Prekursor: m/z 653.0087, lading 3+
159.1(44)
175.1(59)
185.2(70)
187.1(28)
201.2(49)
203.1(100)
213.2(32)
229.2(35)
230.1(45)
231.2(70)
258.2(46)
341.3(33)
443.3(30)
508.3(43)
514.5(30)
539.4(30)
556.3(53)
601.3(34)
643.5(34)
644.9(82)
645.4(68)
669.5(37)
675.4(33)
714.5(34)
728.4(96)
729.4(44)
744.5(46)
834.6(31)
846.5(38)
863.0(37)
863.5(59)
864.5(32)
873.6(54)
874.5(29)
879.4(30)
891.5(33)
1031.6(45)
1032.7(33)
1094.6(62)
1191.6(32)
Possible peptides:
#1 INDNVIPC[Carbamidomethyl]SAETELLLR | 99%
Modified residues: carbamidomethylation on C8; Mass error: +2.9 ppm; Matched intensity: 32%; Bond coverage: 10 of 16; Protein match: GTP-binding protein HSR1-related (Nmar_1534, A9A4X6); Taxon: Nitrosopumilus maritimus; Observed mass: 1956.004 Da
Assignments: y1 (175.1); y3^2+ (201.2); y4 (514.5); b5 (556.3); y5 (643.5); y11^2+ (644.9); b6 (669.5); y6 (744.5); y7 (873.6); y7 13C (874.5); y9 (1031.6); y9 13C (1032.7); y10 (1191.6)

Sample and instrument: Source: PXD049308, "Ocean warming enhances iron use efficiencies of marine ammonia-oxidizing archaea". Species of origin: Nitrosopumilus maritimus SCM1. Sample details: strain: SCM1; material: whole cells; medium: trace metal clean medium with 1 mM ammonia. Proteolysis was carried out with trypsin. Spectra from Orbitrap Fusion. Fragments were measured at unit resolution, so match them within 0.5 m/z.